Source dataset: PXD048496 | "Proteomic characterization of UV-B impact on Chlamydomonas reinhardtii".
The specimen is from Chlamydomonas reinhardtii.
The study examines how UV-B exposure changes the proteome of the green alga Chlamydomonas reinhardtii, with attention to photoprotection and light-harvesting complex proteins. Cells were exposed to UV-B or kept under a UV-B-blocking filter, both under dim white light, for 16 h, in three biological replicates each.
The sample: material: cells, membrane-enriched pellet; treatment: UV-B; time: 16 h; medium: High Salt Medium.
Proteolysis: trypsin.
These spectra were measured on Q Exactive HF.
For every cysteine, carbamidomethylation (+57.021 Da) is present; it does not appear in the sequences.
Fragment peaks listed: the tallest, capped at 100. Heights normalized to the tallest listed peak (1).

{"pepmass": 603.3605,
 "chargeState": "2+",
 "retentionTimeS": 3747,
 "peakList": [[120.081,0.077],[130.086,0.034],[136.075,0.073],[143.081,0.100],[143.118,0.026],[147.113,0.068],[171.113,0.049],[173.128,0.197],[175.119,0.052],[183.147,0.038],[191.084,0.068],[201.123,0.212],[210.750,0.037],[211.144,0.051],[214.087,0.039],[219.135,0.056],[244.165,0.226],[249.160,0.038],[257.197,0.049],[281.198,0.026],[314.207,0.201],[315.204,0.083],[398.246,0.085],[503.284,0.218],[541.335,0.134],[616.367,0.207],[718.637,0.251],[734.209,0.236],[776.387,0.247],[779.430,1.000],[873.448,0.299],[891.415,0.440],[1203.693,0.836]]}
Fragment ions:
147.11: y1 +K
244.17: y2 +P
315.20: y3 +A
503.28: y5 +ST
616.37: y6 +L
779.43: y7 +Y
201.12: b2 +SL
314.21: b3 +L
130.09: y1-NH3
173.13: a2
136.08: Imm-Y
Suggested sequence: SLLLYLSTAPK, probability 99%
PTMs: none; Calculated mass: 1204.7067 Da; Error: -0.2 ppm; Share of listed intensity explained: 44%; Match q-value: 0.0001; Organism: Chlamydomonas reinhardtii; Precursor neutral mass: 1204.706 Da